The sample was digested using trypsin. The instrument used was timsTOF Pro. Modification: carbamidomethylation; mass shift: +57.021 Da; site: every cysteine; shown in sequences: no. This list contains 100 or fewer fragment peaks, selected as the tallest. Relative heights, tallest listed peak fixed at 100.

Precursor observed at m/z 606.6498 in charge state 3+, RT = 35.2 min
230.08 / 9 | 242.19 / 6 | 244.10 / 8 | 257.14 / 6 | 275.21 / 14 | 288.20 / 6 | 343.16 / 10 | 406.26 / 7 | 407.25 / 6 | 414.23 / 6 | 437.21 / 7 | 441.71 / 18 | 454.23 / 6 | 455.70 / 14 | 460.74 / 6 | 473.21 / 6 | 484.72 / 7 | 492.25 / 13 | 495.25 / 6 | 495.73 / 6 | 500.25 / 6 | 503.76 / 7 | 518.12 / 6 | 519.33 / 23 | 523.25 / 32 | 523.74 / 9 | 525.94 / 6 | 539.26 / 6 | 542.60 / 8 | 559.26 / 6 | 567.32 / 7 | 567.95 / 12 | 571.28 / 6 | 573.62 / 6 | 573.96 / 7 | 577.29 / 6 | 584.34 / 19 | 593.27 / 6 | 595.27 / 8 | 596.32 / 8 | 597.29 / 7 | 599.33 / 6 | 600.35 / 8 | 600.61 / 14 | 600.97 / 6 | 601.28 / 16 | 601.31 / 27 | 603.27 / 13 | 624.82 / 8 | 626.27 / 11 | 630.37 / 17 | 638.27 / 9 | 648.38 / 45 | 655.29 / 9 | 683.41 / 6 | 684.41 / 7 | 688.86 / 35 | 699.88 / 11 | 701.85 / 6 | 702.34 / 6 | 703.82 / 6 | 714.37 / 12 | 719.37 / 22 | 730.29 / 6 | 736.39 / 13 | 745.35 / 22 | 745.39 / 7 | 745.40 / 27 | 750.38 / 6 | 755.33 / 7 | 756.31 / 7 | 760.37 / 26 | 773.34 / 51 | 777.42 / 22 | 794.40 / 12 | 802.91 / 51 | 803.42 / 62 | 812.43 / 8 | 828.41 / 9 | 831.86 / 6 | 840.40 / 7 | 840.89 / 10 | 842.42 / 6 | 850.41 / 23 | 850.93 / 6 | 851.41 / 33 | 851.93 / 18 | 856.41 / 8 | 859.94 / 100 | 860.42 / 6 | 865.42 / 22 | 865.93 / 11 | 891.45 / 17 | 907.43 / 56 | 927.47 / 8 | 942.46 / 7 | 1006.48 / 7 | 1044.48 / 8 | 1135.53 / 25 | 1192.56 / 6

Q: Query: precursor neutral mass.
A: Result 1816.928 Da; calc: (m/z − 1.00728) × 3.

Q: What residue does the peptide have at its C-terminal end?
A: K, that is, lysine.

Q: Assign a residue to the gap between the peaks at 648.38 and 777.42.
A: A difference of 129.04 is observed; it matches glutamate (E), residue mass 129.04.

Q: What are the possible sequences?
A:
1) VNDLKLEDNEELMKK: 0.99

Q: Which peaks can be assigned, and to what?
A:
y2 275.21
internal NDL 343.16
y8^2 503.76
y4 519.33
y9-H2O^2 559.26
precursor-NH3^3 600.97
y10^2 624.82
y5-H2O 630.37
y5 648.38
b6 683.41
y11^2 688.86
y12-H2O^2 736.39
y12^2 745.40
y6 777.42
y13-NH3^2 794.40
y13^2 802.91
y13^2 isotope 803.42
y14-H2O^2 850.93
y14-NH3^2 851.41
y14^2 859.94
y7 891.45
b8 927.47
y8 1006.48
y9 1135.53

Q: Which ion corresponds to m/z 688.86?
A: The peak at m/z 688.86 is assigned to y11^2, which represents the last 11 residues (KLEDNEELMKK), charge 2+.